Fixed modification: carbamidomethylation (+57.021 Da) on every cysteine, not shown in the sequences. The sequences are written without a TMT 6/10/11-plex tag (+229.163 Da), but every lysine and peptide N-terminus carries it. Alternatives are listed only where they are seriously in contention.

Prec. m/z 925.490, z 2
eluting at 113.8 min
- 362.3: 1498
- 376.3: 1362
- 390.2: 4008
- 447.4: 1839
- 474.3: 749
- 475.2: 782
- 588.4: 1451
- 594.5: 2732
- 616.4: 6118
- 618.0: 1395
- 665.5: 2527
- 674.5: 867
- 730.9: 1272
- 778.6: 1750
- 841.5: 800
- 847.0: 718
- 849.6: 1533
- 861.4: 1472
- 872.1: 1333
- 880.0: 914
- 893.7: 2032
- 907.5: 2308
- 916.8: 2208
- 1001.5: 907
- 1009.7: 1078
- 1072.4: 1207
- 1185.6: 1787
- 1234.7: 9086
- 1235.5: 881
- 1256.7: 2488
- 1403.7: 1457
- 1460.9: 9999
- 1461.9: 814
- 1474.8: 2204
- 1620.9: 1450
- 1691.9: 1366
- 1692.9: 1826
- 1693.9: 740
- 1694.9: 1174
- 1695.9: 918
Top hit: CPEPQCALAFAK, almost certain
PTMs: only the fixed ones | Elemental formula: C76[13C]8H134N18[15N]2O22S2 | Calculated mass: 1848.9632 Da | Backbone bonds with an ion: 9 of 11 | Protein's organism: Homo sapiens | Order not fixed by the main ion series: P2-E3, P4-Q5
Peak identities: 362.3: a1 | 376.3: y1 | 390.2: b1 | 447.4: y2 | 588.4: a3 | 594.5: y3 | 616.4: b3 | 618.0: y9(2+) | 665.5: y4 | 730.9: y11(2+) | 778.6: y5 | 841.5: b5 | 849.6: y6 | 916.8: parent-H2O(2+) | 1001.5: b6 | 1009.7: y7 | 1072.4: b7 | 1185.6: b8 | 1234.7: y9 | 1256.7: b9 | 1403.7: b10 | 1460.9: y11 | 1461.9: y11 M+1 | 1474.8: b11

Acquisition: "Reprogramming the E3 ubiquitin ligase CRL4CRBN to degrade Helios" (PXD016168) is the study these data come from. Sample source (organism): Homo sapiens. Sample conditions: run type: fraction series; strain: Jurkat; material: cells; health: T-cell acute lymphoblastic leukemia cell line; time: 4 hours; tmt channels: vehicle (DMSO) x3, ALV1 1 µM, ALV2 1 µM; fraction: 17. Proteins were digested with trypsin. Fragmentation: CID; instrument: Orbitrap Fusion Lumos. MS2 resolution: low (0.5 m/z tolerance).